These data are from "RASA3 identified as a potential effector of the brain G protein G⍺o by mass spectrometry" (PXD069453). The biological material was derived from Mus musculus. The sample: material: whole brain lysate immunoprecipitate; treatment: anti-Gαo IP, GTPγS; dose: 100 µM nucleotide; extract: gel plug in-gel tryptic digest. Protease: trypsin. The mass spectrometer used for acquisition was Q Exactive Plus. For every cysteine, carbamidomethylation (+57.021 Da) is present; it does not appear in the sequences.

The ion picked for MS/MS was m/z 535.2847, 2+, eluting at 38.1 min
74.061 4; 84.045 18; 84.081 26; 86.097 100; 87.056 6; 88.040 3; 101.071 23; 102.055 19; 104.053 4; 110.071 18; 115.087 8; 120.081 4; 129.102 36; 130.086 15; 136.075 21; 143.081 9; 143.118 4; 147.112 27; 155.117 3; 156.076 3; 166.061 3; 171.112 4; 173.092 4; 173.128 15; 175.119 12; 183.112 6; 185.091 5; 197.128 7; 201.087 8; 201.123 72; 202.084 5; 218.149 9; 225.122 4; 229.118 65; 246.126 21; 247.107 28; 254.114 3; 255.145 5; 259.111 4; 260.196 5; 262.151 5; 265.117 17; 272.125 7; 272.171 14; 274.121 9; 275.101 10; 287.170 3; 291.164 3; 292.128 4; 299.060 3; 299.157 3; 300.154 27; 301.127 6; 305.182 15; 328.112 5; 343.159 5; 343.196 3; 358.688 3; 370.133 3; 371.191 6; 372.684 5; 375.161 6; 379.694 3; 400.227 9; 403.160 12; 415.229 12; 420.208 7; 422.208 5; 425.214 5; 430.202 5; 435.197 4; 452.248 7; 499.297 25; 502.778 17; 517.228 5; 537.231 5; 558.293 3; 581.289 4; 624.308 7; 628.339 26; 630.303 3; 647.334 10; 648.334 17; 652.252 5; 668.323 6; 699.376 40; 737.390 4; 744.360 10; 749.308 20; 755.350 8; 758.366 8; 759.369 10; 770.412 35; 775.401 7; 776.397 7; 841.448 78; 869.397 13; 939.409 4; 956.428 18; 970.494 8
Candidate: VEAAAEVQPR - secure, 99%
Mods: none
Calculated monoisotopic mass: 1068.5564 Da
Share of listed intensity explained: 39%
Bonds covered: 9 of 9
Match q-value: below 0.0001
Protein: Centrosomal protein of 170 kDa (Cep170, Q6A065)
Position in protein: 143-152
Organism: Mus musculus
Observed mass: 1068.555 Da
Residues the ladder does not order: none
Fragment annotation: 84.045 -> imm E-H2O, 101.071 -> imm Q, 102.055 -> imm E, 175.119 -> y1, 201.123 -> a2, 229.118 -> b2, 254.114 -> internal-EAA-H2O, 255.145 -> y2-NH3, 272.125 -> internal-EAA, 272.171 -> y2, 300.154 -> b3, 343.159 -> internal-EAAA, 343.196 -> a4, 371.191 -> b4, 400.227 -> y3, 499.297 -> y4, 628.339 -> y5, 699.376 -> y6, 770.412 -> y7, 841.448 -> y8, 970.494 -> y9
Probable co-eluting peptide: ISNSSEFSAK [z=2] - 147.112 -> y1, 218.149 -> y2, 305.182 -> y3, 452.248 -> y4, 581.289 -> y5, 668.323 -> y6, 755.350 -> y7, 869.397 -> y8, 956.428 -> y9